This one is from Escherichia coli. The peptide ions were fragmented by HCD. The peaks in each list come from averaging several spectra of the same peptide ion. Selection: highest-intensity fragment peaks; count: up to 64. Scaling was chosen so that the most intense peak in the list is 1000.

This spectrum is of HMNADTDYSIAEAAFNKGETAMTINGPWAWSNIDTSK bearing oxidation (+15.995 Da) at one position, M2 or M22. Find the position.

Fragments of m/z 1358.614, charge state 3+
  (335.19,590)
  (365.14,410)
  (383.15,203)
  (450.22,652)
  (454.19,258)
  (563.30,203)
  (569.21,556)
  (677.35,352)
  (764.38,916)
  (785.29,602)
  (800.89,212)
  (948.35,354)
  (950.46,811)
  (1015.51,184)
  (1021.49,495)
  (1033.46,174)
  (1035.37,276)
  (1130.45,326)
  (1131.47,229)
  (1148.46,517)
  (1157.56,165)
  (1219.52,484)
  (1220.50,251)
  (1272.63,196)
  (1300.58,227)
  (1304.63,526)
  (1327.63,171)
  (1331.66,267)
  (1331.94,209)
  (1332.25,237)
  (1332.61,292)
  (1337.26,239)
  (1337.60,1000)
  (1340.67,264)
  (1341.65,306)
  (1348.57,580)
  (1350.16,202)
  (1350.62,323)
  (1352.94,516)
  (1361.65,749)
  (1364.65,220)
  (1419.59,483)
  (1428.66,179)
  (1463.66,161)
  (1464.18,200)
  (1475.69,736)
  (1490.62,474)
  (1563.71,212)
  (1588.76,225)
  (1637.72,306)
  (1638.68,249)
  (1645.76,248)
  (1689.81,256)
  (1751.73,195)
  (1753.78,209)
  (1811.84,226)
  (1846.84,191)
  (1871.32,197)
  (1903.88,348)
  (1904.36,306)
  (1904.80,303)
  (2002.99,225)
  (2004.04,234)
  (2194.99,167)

Looking at b5 at 569.21, b7 at 785.29 and b10 at 1148.46, the match is with M22, not with M2. The residue carrying it is M22: HMNADTDYSIAEAAFNKGETAM[+15.9949]TINGPWAWSNIDTSK.

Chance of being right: 99%
What each peak is: 335.19 is y3, 450.22 is y4, 563.30 is y5, 677.35 is y6, 764.38 is y7, 950.46 is y8, 1021.49 is y9, 1304.63 is y11, 1361.65 is y12, 1475.69 is y13, 1588.76 is y14, 1689.81 is y15, 2194.99 is y20, 1463.66 is y27++, 383.15 is b3, 454.19 is b4, 569.21 is b5, 785.29 is b7, 948.35 is b8, 1035.37 is b9, 1148.46 is b10, 1219.52 is b11, 1348.57 is b12, 1419.59 is b13, 1490.62 is b14, 1637.72 is b15, 1751.73 is b16, 1033.46 is b19++, 365.14 is b3-H2O, 1130.45 is b10-H2O, 1337.26 is precursor-CH4SO+++, 1352.94 is precursor-NH3+++, 1131.47 is b10-H2O 13C, 1220.50 is b11 13C, 1337.60 is precursor-CH4SO+++ 13C, 1464.18 is y27++ 13C